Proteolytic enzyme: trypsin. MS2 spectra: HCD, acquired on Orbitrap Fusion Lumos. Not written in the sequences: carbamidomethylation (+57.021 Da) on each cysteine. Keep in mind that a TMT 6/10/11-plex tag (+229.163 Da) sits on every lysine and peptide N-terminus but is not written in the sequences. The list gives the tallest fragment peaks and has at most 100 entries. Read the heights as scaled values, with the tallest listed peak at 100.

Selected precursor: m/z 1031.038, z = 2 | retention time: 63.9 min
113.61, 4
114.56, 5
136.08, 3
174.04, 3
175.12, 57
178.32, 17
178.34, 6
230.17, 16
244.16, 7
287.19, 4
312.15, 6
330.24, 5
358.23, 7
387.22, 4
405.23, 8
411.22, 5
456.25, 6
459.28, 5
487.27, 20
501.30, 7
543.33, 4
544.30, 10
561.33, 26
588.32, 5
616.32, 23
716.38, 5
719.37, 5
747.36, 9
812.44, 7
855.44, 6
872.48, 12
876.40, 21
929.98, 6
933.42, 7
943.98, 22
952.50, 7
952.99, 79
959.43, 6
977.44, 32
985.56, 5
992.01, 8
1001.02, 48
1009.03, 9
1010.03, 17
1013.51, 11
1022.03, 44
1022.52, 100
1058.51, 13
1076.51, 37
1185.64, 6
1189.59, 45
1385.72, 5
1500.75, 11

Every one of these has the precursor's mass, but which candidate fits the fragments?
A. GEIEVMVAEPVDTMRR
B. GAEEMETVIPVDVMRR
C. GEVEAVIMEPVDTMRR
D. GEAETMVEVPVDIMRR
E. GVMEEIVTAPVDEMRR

Candidate B, GAEEMETVIPVDVMRR.

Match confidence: 0.99
What each peak is: y1 at 175.12 | whole tag at 230.17 | b1 at 287.19 | internal-PVD at 312.15 | a2 at 330.24 | b2 at 358.23 | internal-VMR at 387.22 | internal-PVDV at 411.22 | a3 at 459.28 | b3 at 487.27 | y4-NH3 at 544.30 | y4 at 561.33 | a4 at 588.32 | b4 at 616.32 | b5 at 747.36 | y7-NH3 at 855.44 | y7 at 872.48 | b6 at 876.40 | b15++ at 943.98 | b7-H2O at 959.43 | b7 at 977.44 | y8 at 985.56 | precursor-H2O++ at 1022.03 | precursor-NH3++ at 1022.52 | b8-H2O at 1058.51 | b8 at 1076.51 | b9 at 1189.59 | b11 at 1385.72 | b12 at 1500.75